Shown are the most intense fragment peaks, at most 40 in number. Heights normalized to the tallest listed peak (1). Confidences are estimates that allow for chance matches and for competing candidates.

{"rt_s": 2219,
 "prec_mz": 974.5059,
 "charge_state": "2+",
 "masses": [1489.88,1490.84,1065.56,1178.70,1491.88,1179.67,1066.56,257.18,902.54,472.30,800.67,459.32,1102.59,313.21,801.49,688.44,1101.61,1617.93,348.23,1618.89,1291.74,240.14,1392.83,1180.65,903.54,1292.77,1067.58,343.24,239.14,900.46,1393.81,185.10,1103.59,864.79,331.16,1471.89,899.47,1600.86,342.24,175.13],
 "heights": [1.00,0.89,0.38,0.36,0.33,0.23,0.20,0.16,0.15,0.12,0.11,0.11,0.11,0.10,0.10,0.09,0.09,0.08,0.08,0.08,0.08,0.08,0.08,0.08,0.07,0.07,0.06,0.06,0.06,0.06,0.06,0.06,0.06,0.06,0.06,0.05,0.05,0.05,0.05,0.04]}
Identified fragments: {"343.24": "y3+ +APR", "472.30": "y4+ +E", "688.44": "y6+ +TD", "801.49": "y7+ +L", "902.54": "y8+ +T", "1065.56": "y9+ +Y", "1178.70": "y10+ +I", "1291.74": "y11+ +I", "1392.83": "y12+ +T", "1489.88": "y13+ +P", "1617.93": "y14+ +Q", "331.16": "b3+ +TTQ", "459.32": "b4+ +Q", "1471.89": "y13-H2O+", "1600.86": "y14-NH3+", "800.67": "y14-H2O++", "185.10": "b2-H2O+", "313.21": "b3-H2O+", "903.54": "y8+ M+1", "1066.56": "y9+ M+1", "1179.67": "y10+ M+1", "1292.77": "y11+ M+1", "1393.81": "y12+ M+1", "1490.84": "y13+ M+1", "1618.89": "y14+ M+1"}
Peptide matches:
- TTQQPTIIYTLTDEAPR: confident, 99%
Elemental formula: C85H138N22O30
Mass error: +1.2 ppm
Backbone bonds with an ion: 11 of 16
Measured neutral mass: 1946.997 Da

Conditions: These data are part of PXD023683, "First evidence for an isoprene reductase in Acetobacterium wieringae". The sample: organism: enrichment culture (Acetobacterium wieringae and Comamonas sp.); material: cells; medium: H2/bicarbonate minimal medium; treatment: no isoprene; time: 10 days. The protease used was trypsin. Note that the data were acquired on Orbitrap Fusion Lumos with HCD fragmentation. Fragment tolerance: 0.5 m/z.